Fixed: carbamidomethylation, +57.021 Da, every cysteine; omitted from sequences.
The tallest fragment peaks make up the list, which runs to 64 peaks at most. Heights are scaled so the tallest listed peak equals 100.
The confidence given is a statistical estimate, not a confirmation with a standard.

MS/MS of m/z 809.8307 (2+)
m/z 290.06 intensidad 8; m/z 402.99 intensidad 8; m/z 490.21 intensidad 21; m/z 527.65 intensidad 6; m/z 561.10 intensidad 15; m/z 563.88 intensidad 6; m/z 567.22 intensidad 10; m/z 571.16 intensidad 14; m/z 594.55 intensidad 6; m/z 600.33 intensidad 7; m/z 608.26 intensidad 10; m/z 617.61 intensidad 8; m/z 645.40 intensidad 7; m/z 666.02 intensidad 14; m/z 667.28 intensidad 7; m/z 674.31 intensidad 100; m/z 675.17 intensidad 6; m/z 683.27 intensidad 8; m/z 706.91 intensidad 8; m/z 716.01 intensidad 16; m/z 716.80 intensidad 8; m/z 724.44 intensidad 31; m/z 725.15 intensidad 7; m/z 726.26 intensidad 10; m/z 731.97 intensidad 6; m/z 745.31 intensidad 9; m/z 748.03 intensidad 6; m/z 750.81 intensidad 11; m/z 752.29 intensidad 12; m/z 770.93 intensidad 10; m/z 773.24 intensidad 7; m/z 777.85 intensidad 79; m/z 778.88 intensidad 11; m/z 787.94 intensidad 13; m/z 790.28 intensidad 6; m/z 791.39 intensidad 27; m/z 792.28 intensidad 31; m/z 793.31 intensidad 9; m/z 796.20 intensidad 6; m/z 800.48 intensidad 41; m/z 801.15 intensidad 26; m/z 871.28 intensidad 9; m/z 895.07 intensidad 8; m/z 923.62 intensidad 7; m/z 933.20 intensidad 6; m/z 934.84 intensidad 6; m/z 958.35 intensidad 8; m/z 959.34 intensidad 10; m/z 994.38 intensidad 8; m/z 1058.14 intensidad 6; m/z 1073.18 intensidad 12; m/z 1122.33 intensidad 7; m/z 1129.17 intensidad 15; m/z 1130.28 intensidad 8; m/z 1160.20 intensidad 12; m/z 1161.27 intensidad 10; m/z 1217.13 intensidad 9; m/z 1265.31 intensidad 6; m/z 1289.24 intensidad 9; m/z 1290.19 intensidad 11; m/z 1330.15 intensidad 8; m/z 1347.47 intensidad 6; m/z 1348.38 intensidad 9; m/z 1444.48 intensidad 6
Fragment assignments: 290.06 -> y2, 402.99 -> y3, 490.21 -> y4, 561.10 -> y5, 724.44 -> y6, 871.28 -> y7, 958.35 -> y8, 1073.18 -> y9, 1160.20 -> y10, 1289.24 -> y11, 645.40 -> y11^2+, 748.03 -> b7, 895.07 -> b8, 1058.14 -> b9, 1129.17 -> b10, 1444.48 -> b13, 800.48 -> precursor-H2O^2+, 1130.28 -> b10 iso1, 1161.27 -> y10 iso1
Call: AEEESDSM[+15.9949]YASIDR 0.99
Modifications: oxidation on M8
Monoisotopic mass: 1617.6464 Da
Precursor error: +0.2 ppm
Cleavages seen: 11 of 13
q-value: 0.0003
Residues whose order the peaks leave open: A1-E3

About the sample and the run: Sample from Ceratopteris richardii. Sample details: run type: fraction series; material: frond extract; extract: native extract, size exclusion chromatography. Proteins were proteolysed with trypsin. The experiment used Orbitrap Fusion as its mass spectrometer. Expect fragment mass errors of up to 0.5 m/z.